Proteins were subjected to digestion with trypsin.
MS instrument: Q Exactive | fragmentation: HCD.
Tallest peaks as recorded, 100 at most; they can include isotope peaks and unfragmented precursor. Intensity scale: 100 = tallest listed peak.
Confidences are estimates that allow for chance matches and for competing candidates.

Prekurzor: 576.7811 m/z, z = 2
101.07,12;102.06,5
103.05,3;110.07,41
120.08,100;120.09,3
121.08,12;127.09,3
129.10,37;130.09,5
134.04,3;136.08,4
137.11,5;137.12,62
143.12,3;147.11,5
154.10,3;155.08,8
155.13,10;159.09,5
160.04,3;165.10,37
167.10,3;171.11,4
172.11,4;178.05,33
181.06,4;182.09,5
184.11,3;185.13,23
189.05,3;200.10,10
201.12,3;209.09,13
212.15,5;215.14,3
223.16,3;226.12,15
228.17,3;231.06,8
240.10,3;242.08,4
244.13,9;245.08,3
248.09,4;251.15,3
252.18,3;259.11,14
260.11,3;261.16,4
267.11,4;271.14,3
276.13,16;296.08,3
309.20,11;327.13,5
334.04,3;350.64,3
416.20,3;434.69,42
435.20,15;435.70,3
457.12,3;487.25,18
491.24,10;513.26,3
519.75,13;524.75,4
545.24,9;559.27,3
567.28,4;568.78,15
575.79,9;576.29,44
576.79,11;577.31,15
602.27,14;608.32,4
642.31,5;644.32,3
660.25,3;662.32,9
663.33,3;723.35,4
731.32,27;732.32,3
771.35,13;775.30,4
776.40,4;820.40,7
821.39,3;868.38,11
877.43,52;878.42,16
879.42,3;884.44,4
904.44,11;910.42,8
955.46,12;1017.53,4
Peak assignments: y1 +K(+8) (155.13), y2 +P (252.18), y3 +G (309.20), y6 +NGQ (608.32), y7 +D (723.35), y8 +P (820.40), y9 +G (877.43), b2 +FQ (276.13), b5 +GPD (545.24), y1-H2O (137.12), b2-NH3 (259.11), immonium Q (101.07), immonium F (120.08), immonium F isotope (121.08), b2-NH3 isotope (260.11), y9 isotope (878.42)
Sequence: FQGPDNGQGPK(+8)
Conf.: almost certain, 99%
Alternatives: none found
Monoisotopic mass: 1151.5451 Da
Precursor mass error: +2.2 ppm
Bonds covered: 7 of 10
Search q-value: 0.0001
Protein: Thioredoxin-like protein 1 (TXNL1, O43396)
Position in protein: 182-192
Observed mass: 1151.548 Da
Residues whose order the peaks leave open: F1-Q2, N6-Q8